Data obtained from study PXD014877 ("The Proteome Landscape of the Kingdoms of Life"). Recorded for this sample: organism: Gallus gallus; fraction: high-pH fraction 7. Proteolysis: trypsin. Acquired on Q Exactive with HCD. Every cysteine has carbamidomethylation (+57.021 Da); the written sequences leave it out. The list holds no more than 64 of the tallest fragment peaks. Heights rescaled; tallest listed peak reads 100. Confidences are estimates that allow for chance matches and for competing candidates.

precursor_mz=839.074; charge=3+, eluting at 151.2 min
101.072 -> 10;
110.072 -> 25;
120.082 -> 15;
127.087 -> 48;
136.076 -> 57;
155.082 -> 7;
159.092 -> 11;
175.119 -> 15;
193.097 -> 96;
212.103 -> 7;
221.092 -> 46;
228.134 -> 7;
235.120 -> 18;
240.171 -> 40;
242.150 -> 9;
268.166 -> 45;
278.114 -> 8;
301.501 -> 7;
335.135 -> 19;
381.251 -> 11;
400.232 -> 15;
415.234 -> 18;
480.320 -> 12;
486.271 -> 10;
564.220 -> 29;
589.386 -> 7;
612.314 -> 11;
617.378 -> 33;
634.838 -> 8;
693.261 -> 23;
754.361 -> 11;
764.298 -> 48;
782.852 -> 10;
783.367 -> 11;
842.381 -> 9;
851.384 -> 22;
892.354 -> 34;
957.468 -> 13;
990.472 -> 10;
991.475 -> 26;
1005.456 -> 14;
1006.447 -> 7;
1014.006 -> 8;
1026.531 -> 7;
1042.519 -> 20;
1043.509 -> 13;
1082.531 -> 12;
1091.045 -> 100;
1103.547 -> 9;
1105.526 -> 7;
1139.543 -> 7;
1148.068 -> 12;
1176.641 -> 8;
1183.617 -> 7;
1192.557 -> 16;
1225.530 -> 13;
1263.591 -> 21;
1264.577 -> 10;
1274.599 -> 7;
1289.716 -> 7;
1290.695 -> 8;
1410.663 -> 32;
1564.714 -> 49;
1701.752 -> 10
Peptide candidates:
1. GYNPGLLVHPELGYLQAEGCGDR 99%
Elemental formula: C110H167N31O35S
Monoisotopic mass: 2514.1962 Da
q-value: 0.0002
Protein match: Nuclear factor NF-kappa-B p105 subunit (NFKB1, Q04861)
Position in protein: 169-191
Species: Gallus gallus
Neutral mass: 2514.200 Da
Peaks accounted for:
175.119: y1
564.220: y5
693.261: y6
764.298: y7
892.354: y8
1005.456: y9
1225.530: y11
1564.714: y14
782.852: y14^2
1701.752: y15
851.384: y15^2
957.468: y17^2
1014.006: y18^2
1042.519: y19^2
1091.045: y20^2
1148.068: y21^2
221.092: b2
335.135: b3
1290.695: b12
842.381: y15-H2O^2
1082.531: y20-NH3^2
1139.543: y21-NH3^2
193.097: a2
127.087: PG-CO internal
155.082: PG internal
212.103: NP internal
235.120: HP internal
242.150: LQ internal
268.166: PGL internal
278.114: YN internal
381.251: PGLL internal
480.320: PGLLV internal
617.378: PGLLVH internal
101.072: immonium Q
110.072: immonium H
136.076: immonium Y